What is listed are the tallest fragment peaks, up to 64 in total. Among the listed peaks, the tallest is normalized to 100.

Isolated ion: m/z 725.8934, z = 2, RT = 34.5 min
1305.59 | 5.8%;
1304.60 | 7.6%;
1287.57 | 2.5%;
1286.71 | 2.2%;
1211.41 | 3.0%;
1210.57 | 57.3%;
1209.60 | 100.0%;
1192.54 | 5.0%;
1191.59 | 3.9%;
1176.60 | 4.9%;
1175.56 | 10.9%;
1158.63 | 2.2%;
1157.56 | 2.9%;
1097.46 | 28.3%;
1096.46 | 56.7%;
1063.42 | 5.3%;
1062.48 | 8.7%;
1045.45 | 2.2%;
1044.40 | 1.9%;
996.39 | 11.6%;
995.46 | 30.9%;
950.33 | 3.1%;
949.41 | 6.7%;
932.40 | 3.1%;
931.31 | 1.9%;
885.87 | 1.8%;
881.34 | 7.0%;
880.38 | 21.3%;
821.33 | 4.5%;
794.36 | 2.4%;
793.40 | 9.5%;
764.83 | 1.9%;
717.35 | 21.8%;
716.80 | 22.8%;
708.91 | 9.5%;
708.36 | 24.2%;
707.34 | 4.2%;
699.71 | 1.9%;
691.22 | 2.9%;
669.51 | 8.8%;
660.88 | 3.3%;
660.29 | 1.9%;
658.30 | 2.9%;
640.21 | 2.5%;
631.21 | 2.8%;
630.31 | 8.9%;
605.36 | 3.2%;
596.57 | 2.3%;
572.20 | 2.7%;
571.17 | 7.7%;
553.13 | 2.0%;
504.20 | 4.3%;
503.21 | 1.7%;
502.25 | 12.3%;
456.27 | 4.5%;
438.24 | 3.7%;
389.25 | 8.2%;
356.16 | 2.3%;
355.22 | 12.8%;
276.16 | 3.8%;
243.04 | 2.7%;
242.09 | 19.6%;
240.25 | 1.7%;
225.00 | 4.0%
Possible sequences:
#1 LKIFAM(+15.99)PMQDIK: 60%
#2 LKIFAMPM(+15.99)QDIK: 40%
Species: Homo sapiens
Precursor neutral mass: 1449.772 Da
Annotation, taking the likeliest candidate:
y4	503.21
y8	949.41
y9	1096.46
y10	1209.60
y10++	605.36
y11++	669.51
b2	242.09
b3	355.22
b4	502.25
b11	1304.60
y8-NH3	932.40
y10-NH3	1192.54
b2-NH3	225.00
b11-H2O	1286.71
b11-NH3	1287.57
prec-H2O++	716.80
b3 isotope	356.16
y8 isotope	950.33
y9 isotope	1097.46
y10 isotope	1210.57
b11 isotope	1305.59

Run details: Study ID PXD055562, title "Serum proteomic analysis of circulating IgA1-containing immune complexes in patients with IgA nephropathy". The sample was obtained from Homo sapiens. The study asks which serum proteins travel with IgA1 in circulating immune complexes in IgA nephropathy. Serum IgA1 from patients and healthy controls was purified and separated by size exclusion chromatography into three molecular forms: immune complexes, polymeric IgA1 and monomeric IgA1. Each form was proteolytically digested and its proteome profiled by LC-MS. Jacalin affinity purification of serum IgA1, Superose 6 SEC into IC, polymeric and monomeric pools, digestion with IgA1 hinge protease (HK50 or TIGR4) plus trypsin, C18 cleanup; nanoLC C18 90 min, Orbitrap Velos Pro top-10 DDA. Sample conditions: material: blood serum; extract: monomeric IgA1 fraction. The protein sample was treated with trypsin for digestion. Instrument used: LTQ Orbitrap Velos. The fragment scans are low resolution (about ±0.5 m/z).